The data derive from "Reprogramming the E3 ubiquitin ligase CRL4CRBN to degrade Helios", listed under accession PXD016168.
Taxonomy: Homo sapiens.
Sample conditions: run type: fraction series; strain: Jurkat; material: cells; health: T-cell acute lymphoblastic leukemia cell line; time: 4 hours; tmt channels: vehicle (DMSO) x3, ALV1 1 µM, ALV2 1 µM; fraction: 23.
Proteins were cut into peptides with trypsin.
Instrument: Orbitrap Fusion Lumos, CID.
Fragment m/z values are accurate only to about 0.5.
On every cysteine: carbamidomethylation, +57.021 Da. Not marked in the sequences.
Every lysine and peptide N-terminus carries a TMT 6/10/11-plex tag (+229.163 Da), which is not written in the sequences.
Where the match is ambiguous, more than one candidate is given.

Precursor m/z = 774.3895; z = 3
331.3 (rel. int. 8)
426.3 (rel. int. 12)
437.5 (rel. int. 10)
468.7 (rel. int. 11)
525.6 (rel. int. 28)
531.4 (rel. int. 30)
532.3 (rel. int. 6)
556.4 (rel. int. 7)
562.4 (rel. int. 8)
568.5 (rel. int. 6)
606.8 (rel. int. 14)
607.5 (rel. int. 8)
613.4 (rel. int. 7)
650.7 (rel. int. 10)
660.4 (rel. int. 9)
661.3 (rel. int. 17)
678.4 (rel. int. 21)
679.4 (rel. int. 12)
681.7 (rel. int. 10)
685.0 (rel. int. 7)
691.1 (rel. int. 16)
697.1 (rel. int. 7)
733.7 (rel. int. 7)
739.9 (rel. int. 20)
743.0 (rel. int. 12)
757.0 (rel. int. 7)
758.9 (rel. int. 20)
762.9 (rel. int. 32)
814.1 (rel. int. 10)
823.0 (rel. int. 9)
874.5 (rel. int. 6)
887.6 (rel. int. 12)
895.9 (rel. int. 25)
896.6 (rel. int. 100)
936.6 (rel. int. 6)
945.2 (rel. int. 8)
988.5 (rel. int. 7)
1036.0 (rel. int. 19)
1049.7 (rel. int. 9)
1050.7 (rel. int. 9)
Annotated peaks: 331.3 [b1]; 531.4 [y5]; 532.3 [y5 iso1]; 556.4 [b3]; 606.8 [b9++]; 613.4 [b4]; 650.7 [b10++]; 660.4 [y6-H2O]; 678.4 [y6]; 679.4 [y6 iso1]; 874.5 [y16-H2O++]; 895.9 [b14++]; 936.6 [b7]; 1049.7 [b8]
Possible identities: {"TPQGPPEIYSDTQFPSLQS": "90%"}
Mods: only the fixed ones
Chemical formula: C101[13C]4H158N23[15N]O35
Calculated monoisotopic mass: 2320.1426 Da
Cleavages seen: 9 of 18
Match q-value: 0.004
Taxon: Homo sapiens
Precursor neutral mass: 2320.147 Da
Specificity: one end was not made by the enzyme
Stretches of unproven order: P2-Q3, P5-E7, D11-Q13, P15-S19